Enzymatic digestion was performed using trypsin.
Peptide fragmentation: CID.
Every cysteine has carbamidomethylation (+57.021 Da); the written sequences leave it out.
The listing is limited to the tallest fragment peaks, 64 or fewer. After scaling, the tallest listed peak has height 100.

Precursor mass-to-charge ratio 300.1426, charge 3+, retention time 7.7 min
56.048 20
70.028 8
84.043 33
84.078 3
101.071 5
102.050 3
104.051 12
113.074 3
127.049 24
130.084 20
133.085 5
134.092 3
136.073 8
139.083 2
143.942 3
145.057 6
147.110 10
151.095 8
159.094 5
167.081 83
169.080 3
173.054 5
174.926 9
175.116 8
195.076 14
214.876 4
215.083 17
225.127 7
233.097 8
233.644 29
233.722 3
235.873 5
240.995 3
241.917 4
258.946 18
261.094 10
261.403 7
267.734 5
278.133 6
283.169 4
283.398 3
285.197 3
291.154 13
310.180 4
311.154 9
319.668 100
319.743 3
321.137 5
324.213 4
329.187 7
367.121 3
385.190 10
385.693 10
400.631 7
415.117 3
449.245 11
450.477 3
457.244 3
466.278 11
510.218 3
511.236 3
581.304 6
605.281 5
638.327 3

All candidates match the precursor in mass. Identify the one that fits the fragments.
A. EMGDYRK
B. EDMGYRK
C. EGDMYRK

(A)
b and y ion matches: 9 for A, 4 for B and 4 for C.

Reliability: confident, 99%
Annotated peaks:
* 104.051 = imm M
* 130.084 = y1-NH3
* 136.073 = imm Y
* 147.110 = y1
* 173.054 = int. GD
* 225.127 = y3-NH3²⁺
* 233.097 = a2
* 233.644 = y3²⁺
* 261.094 = b2
* 291.154 = y4²⁺
* 311.154 = y5-NH3²⁺
* 319.668 = y5²⁺
* 385.190 = y6²⁺
* 385.693 = y6²⁺ isotope
* 449.245 = y3-NH3
* 466.278 = y3
* 581.304 = y4
* 638.327 = y5